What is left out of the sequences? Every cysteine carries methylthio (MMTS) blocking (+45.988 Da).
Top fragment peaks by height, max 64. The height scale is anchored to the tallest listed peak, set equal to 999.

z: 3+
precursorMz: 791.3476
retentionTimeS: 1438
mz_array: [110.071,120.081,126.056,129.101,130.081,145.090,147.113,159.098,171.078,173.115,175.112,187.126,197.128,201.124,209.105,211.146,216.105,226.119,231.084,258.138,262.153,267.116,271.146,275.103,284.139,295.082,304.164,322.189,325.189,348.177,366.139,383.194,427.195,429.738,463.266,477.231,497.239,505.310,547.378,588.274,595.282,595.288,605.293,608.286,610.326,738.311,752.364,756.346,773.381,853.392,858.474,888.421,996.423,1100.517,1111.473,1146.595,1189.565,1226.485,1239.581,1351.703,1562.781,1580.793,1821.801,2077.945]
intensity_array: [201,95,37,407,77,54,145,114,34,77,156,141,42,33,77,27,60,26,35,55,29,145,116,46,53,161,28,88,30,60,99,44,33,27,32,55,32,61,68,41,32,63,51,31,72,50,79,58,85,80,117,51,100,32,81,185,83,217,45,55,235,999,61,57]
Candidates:
* M[+15.9949]FAGKPGEVNVDDEDFQESNK [0.90]
Molecular formula: C100H150N26O39S
Monoisotopic mass: 2371.0274 Da
Mass error: -2.7 ppm
Bond coverage: 9 of 20
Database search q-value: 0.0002
Measured neutral mass: 2371.021 Da
Order taken from the database: M1-F2, A3-K5, P6-V11, E14-D15, E18-N20
Fragment annotation: 120.081 (F immonium), 147.113 (y1), 267.116 (a2), 477.231 (y4), 588.274 (y5-NH3), 605.293 (y5), 752.364 (y6), 996.423 (y8), 1111.473 (y9), 1226.485 (y10), 1821.801 (y16), 2077.945 (y19)

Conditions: The specimen is from Acipenser baerii. Enzymatic digestion was performed using trypsin. Analysis was carried out on Orbitrap Exploris 480.